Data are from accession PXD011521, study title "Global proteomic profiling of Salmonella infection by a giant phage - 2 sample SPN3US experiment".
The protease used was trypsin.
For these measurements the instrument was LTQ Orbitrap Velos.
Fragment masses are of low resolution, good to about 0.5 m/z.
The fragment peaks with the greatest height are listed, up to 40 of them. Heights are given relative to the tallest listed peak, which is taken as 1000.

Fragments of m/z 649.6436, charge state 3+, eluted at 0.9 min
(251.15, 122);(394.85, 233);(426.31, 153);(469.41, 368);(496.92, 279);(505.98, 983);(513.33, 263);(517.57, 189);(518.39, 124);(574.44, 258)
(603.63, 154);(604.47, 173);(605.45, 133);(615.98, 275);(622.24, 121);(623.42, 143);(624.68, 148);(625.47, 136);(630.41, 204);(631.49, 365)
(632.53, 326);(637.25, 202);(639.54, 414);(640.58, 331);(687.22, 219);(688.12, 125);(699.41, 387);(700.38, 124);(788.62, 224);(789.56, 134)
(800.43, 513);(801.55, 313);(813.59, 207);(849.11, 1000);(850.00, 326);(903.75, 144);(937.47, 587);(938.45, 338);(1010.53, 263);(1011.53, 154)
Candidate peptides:
  HIAHDFTDPLTWSHNR: 0.99
Elemental formula: C87H123N27O25
Monoisotopic mass: 1945.9183 Da
Precursor mass error: -4.8 ppm
Intensity explained: 61%
Observed mass: 1945.909 Da
Peak annotations: 251.15 (b2) | 426.31 (y3) | 469.41 (b8²⁺) | 496.92 (y8-H2O²⁺ or y12³⁺) | 505.98 (y8²⁺) | 513.33 (y4) | 574.44 (b10²⁺ or b5) | 615.98 (b11-H2O²⁺) | 687.22 (y11²⁺) | 699.41 (y5) | 700.38 (y5 13C) | 800.43 (y6) | 801.55 (y6 13C) | 813.59 (y13²⁺) | 849.11 (y14²⁺) | 937.47 (b8) | 938.45 (b8 13C) | 1010.53 (y8) | 1011.53 (y8 13C)